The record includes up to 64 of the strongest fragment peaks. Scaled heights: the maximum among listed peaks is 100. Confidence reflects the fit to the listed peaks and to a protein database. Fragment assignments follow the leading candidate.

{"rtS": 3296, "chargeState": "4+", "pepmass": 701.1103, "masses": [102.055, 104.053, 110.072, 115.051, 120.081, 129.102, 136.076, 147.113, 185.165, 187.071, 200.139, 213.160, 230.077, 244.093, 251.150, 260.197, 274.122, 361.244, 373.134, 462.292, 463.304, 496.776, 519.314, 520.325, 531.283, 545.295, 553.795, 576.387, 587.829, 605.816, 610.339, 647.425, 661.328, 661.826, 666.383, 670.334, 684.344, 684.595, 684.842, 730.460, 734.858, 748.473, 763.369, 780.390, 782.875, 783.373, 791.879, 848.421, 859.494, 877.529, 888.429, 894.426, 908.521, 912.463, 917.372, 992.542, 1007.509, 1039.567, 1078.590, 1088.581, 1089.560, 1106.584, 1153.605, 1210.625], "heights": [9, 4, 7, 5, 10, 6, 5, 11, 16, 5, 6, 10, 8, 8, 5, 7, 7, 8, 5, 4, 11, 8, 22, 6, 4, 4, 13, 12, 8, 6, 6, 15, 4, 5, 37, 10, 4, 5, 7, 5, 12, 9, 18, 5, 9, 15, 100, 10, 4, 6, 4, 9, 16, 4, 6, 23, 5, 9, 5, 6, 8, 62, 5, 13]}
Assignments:
102.055  immonium E
104.053  immonium M
110.072  immonium H
115.051  y1-H2O
120.081  immonium F
185.165  a2
187.071  internal GE
213.160  b2
230.077  internal DN
244.093  internal GGE
251.150  internal LH
373.134  internal GGEE
463.304  b4
496.776  b9++
553.795  b10++
576.387  b5
605.816  y11++
610.339  b11++
647.425  b6
661.328  y12-H2O++
661.826  y12-NH3++
670.334  y12++
730.460  b7-H2O
734.858  y13++
748.473  b7
763.369  y14++
782.875  y15-H2O++
783.373  y15-NH3++
791.879  y15++
848.421  y16++
908.521  y8
992.542  b9
1039.567  y9
1078.590  a10
1088.581  b10-H2O
1089.560  b10-NH3
1106.584  b10
1153.605  y10
1210.625  y11
Likeliest peptide: VLLHIATEDNIGGEEGNMKFGTTLKN
Certainty: near certain
Modified residues: none; Formula: C121H197N33O41S; Theoretical neutral mass: 2800.4065 Da; Error: +2.0 ppm; Matched intensity: 72%; Cleavages seen: 15 of 25; Protein: Antizyme inhibitor 1 (AZIN1, O14977); Location: 151-176; Organism: Homo sapiens; Precursor neutral mass: 2800.412 Da; Residues the ladder does not order: V1-L2, L3-H4, E8-D9, K19-N26

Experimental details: Taxonomy: Homo sapiens. Recorded for this sample: strain: Jurkat; extract: K-GG peptide immunoprecipitation; method: SILAC triple labelling (light/medium/heavy), basic reversed-phase fractionation; fraction: basic reversed-phase fraction 6. Dissociation method: HCD.